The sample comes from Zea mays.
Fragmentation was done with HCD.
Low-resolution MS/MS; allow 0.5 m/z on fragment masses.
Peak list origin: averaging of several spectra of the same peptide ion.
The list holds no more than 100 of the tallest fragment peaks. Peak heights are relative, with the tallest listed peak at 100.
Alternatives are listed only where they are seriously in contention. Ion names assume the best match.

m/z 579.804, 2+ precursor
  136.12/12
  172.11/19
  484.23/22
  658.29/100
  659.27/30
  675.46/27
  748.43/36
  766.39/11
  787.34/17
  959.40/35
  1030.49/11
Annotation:
m/z 658.29: y6
m/z 787.34: y7 +E
m/z 959.40: y9 +TA
m/z 1030.49: y10 +A
m/z 484.23: b5-NH3
m/z 766.39: b8-H2O
m/z 172.11: a2
m/z 659.27: y6 isotope
Sequences that fit:
1. QATAEPSVEVK, probability 90%
Mods: none; Formula: C49H83N13O19; Theoretical neutral mass: 1157.5928 Da; Explained intensity: 77%; Order taken from the database: T3-A4, P6-K11